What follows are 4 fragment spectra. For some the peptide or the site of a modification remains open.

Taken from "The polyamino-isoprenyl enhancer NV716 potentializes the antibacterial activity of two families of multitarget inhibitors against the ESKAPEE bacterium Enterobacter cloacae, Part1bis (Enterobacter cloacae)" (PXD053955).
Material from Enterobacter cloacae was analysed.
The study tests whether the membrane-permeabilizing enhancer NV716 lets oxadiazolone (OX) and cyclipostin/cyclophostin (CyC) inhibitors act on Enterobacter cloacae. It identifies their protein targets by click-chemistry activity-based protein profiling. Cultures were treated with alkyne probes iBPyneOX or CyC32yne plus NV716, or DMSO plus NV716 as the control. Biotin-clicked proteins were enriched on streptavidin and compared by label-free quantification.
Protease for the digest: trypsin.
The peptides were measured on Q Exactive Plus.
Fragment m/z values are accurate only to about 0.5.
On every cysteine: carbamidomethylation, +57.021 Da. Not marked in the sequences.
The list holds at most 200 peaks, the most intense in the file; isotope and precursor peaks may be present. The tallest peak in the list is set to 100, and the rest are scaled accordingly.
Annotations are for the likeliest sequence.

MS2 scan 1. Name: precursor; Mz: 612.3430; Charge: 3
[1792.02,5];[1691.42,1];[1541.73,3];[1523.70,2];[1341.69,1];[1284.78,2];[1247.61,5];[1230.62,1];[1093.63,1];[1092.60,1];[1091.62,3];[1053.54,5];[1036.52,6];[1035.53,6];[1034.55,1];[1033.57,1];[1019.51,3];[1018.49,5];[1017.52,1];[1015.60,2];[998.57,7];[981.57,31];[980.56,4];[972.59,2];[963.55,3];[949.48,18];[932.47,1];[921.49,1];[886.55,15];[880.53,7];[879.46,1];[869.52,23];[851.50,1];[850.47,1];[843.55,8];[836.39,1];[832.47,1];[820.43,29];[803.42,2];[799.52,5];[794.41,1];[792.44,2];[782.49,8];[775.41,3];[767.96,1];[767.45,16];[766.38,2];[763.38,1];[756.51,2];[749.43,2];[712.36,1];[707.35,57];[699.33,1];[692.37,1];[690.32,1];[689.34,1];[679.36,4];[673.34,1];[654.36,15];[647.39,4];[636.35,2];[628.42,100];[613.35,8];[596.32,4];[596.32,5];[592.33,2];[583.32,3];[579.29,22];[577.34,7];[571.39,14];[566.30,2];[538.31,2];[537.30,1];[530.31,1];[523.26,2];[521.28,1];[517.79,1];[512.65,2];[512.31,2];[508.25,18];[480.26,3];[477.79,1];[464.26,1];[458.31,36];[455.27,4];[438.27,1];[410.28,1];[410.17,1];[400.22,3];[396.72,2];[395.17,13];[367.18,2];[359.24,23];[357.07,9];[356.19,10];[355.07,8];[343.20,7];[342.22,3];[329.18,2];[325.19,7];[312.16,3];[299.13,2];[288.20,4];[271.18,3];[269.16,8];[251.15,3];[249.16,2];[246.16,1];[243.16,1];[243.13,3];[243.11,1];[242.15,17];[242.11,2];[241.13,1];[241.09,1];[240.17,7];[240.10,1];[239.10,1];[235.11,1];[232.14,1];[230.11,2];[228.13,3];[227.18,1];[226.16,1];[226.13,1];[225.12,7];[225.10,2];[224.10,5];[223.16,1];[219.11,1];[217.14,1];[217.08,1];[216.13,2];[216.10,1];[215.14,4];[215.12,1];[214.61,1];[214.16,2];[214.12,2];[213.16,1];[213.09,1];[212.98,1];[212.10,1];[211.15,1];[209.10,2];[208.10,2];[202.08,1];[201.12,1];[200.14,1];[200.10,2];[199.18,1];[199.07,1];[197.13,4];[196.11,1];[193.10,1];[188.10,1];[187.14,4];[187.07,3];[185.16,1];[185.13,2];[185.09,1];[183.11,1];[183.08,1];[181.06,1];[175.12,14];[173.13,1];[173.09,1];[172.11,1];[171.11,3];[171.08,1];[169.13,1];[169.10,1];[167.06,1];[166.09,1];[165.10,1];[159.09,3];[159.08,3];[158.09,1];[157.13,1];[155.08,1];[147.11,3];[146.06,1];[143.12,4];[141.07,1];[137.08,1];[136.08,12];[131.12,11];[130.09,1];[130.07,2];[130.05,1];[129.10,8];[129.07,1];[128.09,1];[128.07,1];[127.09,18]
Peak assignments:
y1: 175.12
b3: 356.19
b5: 583.32
b6: 654.36
b7: 767.45
b9: 1018.49
b2-H2O: 225.12
b7-H2O: 749.43
b8-H2O: 886.55
b9 M+1: 1019.51
Potential peptides:
  ELIARAIHNLSNRNGR with an M+1 precursor (0.90)
Elemental formula: C76H132N30O23; Matched intensity: 10%; Bond coverage: 6 of 15; Measured neutral mass: 1834.007 Da (M+1 peak); Residues the ladder does not order: E1-I3, A4-R5, H8-N9, L10-G15

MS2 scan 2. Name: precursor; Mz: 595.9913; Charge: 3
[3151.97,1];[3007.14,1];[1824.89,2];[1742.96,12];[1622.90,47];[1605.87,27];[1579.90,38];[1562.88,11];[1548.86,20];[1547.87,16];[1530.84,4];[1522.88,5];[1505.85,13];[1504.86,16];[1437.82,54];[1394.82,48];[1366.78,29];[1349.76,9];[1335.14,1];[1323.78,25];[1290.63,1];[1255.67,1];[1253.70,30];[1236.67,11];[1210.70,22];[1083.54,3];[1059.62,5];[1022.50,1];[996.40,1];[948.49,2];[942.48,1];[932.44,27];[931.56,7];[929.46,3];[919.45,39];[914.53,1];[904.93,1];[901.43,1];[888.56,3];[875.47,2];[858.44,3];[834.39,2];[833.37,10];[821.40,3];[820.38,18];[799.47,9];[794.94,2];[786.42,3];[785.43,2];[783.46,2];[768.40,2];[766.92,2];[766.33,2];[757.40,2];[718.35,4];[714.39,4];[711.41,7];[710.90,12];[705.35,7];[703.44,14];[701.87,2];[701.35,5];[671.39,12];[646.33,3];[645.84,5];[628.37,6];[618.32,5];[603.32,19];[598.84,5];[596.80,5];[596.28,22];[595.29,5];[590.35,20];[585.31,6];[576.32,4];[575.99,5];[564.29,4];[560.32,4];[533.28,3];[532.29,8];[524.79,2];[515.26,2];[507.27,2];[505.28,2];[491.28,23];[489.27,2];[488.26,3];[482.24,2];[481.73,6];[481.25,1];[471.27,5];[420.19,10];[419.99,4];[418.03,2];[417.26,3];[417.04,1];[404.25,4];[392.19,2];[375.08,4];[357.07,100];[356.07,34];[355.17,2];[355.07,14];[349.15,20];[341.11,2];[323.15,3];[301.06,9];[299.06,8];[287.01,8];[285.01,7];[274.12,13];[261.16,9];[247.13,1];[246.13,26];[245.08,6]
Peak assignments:
y9: 931.56
y10: 1059.62
y14: 1530.84
y16^2: 858.44
b12: 1253.70
b14^2: 714.39
b16^2: 820.38
y5-H2O: 515.26
y7-H2O: 701.35
y11-H2O^2: 585.31
b12-NH3: 1236.67
b12-H2O^2: 618.32
b14-H2O^2: 705.35
prec-H2O^3: 590.35
Potential peptides:
  AIADLDKQPDSVSSVLK (0.90)
Elemental formula: C77H132N20O28; Error: +0.0 ppm; Matched intensity: 11%; Bond coverage: 7 of 16; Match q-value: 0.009; Measured neutral mass: 1784.952 Da; Residues the ladder does not order: I2-A3, D4-K7, P9-V12, V15-L16

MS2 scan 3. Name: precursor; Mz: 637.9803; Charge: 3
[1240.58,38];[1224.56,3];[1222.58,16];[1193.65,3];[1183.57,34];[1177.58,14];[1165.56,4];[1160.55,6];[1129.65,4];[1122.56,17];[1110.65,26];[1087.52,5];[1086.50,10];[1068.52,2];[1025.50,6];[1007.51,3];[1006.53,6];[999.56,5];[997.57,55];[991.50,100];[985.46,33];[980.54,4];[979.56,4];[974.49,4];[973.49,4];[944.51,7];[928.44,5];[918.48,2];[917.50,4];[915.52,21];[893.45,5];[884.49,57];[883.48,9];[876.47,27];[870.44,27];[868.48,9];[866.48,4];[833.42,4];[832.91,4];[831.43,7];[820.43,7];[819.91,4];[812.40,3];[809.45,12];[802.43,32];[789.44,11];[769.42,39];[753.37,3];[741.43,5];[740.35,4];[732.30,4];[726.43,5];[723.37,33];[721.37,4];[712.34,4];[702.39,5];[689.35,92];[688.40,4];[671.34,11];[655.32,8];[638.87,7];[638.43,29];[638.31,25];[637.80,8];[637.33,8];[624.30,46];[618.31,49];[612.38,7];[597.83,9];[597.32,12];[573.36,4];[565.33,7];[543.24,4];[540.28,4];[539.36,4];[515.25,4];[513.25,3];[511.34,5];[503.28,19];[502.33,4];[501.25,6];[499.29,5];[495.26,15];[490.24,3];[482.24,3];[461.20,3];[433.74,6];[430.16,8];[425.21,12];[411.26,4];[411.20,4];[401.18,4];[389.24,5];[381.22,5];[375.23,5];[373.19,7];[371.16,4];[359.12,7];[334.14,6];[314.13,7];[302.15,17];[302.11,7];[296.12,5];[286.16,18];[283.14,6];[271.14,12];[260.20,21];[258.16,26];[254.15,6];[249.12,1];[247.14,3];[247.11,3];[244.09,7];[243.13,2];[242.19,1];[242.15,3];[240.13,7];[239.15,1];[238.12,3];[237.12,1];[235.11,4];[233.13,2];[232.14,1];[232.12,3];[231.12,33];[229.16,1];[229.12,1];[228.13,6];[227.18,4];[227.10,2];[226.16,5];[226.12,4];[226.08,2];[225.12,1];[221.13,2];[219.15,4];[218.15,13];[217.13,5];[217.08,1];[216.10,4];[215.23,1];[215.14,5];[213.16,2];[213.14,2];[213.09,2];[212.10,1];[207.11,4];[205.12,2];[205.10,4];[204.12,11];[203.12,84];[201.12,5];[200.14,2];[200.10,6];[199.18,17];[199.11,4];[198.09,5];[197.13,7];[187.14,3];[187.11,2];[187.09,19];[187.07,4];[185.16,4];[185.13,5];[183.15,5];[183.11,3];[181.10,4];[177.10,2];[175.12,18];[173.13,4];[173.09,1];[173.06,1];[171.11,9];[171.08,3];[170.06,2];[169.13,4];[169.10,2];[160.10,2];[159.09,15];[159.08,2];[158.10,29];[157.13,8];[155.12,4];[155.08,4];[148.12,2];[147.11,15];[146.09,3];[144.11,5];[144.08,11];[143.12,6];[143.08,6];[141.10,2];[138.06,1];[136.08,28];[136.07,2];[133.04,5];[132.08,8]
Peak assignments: no assignments
Potential peptides: unidentified
Measured neutral mass: 1910.919 Da

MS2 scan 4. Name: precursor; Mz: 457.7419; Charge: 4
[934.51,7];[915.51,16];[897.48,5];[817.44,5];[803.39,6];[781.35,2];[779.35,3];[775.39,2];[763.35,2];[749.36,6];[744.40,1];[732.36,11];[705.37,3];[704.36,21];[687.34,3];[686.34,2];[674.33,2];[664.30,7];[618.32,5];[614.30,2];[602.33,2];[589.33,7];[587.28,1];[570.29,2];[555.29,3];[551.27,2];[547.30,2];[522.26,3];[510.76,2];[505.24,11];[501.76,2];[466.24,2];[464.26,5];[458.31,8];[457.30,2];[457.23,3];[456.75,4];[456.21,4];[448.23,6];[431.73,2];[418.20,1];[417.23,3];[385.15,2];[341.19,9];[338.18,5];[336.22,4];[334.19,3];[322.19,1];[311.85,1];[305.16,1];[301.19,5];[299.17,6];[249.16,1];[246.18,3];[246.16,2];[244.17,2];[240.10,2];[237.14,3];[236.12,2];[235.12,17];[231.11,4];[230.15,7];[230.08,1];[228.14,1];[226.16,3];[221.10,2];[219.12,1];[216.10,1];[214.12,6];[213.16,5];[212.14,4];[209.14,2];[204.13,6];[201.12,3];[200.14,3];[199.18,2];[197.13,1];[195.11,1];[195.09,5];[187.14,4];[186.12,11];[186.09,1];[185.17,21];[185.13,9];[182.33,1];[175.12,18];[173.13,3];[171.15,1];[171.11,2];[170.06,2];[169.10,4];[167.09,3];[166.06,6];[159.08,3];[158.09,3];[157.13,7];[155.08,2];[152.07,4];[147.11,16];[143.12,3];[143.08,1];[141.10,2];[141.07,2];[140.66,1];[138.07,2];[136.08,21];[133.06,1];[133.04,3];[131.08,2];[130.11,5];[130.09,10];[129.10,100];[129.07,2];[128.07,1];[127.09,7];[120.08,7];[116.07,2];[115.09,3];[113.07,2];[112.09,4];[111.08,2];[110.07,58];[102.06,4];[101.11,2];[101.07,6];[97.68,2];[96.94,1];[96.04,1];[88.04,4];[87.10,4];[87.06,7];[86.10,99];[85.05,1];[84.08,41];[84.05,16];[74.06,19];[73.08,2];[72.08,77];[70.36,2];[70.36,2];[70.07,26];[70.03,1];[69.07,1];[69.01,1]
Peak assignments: no assignments
Potential peptides: unidentified
Measured neutral mass: 1826.938 Da